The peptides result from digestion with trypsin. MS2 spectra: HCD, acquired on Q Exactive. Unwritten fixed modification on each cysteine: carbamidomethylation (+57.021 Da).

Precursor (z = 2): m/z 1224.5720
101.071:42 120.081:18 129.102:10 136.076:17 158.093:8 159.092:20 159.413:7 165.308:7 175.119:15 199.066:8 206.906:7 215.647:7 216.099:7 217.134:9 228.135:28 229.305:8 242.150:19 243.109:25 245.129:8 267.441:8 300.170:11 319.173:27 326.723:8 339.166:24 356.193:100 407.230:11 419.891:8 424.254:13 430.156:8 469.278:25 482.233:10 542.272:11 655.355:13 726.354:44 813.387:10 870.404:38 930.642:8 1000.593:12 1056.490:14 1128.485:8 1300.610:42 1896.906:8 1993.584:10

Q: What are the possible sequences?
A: LNQLWYNTDPFWGSPFYGSR
Posterior probability: 99%
Other possibilities: none close

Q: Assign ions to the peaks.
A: 101.071 imm. Q, 120.081 imm. F, 136.076 imm. Y, 158.093 y1-NH3+, 159.092 imm. W, 175.119 y1+, 216.099 NT internal, 228.135 b2+, 242.150 QL internal, 243.109 NQ internal, 245.129 y2-NH3+, 300.170 LW internal, 319.173 y3+, 339.166 b3-NH3+, 356.193 b3+, 469.278 b4+, 482.233 y4+, 542.272 NQLW internal, 655.355 b5+, 726.354 y6+, 813.387 y7+, 870.404 y8+, 1056.490 y9+, 1300.610 y11+

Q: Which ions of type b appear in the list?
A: b2, b3, b4 and b5.